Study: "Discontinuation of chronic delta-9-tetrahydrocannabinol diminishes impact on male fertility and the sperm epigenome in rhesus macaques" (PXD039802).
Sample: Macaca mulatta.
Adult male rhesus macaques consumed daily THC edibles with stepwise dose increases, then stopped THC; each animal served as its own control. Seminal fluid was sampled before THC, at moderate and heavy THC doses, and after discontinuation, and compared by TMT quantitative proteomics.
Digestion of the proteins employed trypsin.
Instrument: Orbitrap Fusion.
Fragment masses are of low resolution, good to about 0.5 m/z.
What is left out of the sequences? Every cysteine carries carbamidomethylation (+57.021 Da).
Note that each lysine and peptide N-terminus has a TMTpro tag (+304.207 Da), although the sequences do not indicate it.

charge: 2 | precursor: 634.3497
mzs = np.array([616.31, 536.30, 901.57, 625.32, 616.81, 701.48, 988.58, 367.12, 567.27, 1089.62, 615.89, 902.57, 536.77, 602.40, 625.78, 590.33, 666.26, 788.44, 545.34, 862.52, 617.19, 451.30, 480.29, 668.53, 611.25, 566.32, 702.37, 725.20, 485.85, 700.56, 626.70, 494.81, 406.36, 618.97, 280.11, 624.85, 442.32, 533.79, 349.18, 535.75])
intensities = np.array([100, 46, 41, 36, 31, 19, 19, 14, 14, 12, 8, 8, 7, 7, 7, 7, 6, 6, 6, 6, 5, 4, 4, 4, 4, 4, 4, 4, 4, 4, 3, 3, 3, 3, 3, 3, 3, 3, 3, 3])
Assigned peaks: y2+ 280.11, y3+ 367.12, y4+ 480.29, y5+ 567.27, y6+ 666.26, y8+ 862.52, b1+ 406.36, b3+ 602.40, b4+ 701.48, b5+ 788.44, b6+ 901.57, b7+ 988.58, b8+ 1089.62, y3-H2O+ 349.18, p-H2O++ 625.32, b4+ isotope 702.37, b6+ isotope 902.57
Sequence: TPVVSISTC
Confidence: 99%
Modifications: only the fixed ones | Molecular formula: C48[13C]7H95N11[15N]2O18S | Calculated mass: 1266.6814 Da | Precursor mass error: +2.7 ppm | Explained intensity: 44% | Cleavages seen: 7 of 8 | Termini: one end was not made by the enzyme | Stretches of unproven order: P2-V3